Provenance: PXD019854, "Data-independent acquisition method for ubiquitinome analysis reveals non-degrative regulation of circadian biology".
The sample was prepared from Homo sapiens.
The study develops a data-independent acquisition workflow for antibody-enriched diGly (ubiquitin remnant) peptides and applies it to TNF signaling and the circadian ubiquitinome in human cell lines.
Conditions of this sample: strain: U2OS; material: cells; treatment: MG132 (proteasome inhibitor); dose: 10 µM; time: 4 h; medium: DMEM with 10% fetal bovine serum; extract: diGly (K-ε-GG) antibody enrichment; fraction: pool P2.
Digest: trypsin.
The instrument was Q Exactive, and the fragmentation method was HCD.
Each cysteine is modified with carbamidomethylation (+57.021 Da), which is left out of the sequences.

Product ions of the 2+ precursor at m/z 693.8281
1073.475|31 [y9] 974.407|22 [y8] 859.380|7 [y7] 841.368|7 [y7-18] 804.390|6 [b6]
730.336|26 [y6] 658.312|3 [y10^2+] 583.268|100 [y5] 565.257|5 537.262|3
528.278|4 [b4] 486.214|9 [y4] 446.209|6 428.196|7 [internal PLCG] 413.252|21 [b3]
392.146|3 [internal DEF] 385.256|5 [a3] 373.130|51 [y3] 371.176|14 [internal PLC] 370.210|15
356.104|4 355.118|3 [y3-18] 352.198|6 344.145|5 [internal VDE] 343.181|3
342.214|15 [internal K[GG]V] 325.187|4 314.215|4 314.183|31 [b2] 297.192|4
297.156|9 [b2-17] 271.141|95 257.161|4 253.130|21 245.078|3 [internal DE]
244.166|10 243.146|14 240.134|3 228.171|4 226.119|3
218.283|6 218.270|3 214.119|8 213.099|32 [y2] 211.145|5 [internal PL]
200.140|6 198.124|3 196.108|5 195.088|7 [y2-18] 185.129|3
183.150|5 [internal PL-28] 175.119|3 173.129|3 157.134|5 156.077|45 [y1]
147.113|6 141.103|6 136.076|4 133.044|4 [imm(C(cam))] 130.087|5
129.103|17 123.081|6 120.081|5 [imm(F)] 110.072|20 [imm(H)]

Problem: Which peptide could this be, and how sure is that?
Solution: AK[GG]VDEFPLCGH
Estimated confidence: confident, 99%

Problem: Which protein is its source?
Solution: Large ribosomal subunit protein uL16 (RPL10, P27635), residues 41 to 51.

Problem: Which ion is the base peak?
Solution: Peak m/z 583.268 -> y5: the last 5 residues (PLCGH), charge 1+.

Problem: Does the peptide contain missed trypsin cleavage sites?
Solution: No, none.